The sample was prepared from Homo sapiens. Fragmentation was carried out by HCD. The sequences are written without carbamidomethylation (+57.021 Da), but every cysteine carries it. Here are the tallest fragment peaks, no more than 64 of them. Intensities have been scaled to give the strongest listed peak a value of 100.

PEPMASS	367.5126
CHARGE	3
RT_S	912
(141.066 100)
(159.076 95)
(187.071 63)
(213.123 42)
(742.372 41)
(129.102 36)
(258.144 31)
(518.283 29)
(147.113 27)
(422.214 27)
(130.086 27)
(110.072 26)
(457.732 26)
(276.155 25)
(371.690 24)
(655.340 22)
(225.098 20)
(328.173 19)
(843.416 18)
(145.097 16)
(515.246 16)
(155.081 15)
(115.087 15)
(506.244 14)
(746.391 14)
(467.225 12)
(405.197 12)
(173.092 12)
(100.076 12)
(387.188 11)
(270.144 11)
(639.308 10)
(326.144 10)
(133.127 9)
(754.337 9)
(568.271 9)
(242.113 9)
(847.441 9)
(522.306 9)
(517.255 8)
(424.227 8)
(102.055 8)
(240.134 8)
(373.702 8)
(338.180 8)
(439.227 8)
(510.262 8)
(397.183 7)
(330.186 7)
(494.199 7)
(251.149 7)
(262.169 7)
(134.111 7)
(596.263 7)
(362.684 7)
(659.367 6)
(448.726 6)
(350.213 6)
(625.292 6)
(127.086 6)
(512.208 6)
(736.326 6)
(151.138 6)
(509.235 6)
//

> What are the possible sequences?
1. ADATSHLEEK (confidence 99%)

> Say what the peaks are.
a2: 159.076
b2: 187.071
y6: 742.372
y1-H2O: 129.102
y2-H2O: 258.144
y4: 518.283
y1: 147.113
y7^2: 422.214
y1-NH3: 130.086
immonium H: 110.072
y8^2: 457.732
y2: 276.155
y6^2: 371.690
y5: 655.340
int SH: 225.098
y5^2: 328.173
y7: 843.416
int AT-CO: 145.097
y9^2: 515.246
int AT-H2O: 155.081
y9-H2O^2: 506.244
int SHLE: 467.225
y3: 405.197
int AT: 173.092
y3-H2O: 387.188
int TSH: 326.144
immonium E: 102.055
int SHL: 338.180
int TSHL: 439.227
int ATSH: 397.183
int HL: 251.149
y6-H2O^2: 362.684
y8-H2O^2: 448.726
int HLEE: 509.235